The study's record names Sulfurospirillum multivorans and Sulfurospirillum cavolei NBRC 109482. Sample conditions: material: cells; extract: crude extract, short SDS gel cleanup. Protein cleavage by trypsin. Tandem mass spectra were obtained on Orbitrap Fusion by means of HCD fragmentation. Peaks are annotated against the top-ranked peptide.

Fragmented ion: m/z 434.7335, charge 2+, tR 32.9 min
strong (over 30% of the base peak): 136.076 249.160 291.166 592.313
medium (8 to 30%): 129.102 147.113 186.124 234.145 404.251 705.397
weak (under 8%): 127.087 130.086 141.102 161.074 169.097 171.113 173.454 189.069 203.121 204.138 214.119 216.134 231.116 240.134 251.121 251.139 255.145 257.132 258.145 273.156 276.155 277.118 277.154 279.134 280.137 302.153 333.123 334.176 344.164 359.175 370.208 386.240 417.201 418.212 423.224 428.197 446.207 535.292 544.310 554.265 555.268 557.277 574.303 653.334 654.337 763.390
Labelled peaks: 147.113 [y1]; 234.145 [y2]; 291.166 [y3]; 404.251 [y4]; 535.292 [y5]; 592.313 [y6]; 705.397 [y7]; 277.154 [b2]; 334.176 [b3]; 129.102 [y1-H2O]; 130.086 [y1-NH3]; 216.134 [y2-H2O]; 273.156 [y3-H2O]; 386.240 [y4-H2O]; 574.303 [y6-H2O]; 249.160 [a2]; 161.074 [int. GM-CO]; 171.113 [int. IG]; 189.069 [int. GM]; 240.134 [int. IGS-H2O]; 258.145 [int. IGS]; 302.153 [int. IGM]; 359.175 [int. GMIG]; 136.076 [immonium Y]
Putative peptide: YIGMIGSK [almost certain]
Modified residues: none
Chemical formula: C39H65N9O11S
Precursor error: +0.0 ppm
Intensity explained: 81%
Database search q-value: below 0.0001
Neutral mass: 867.452 Da
Stretches of unproven order: none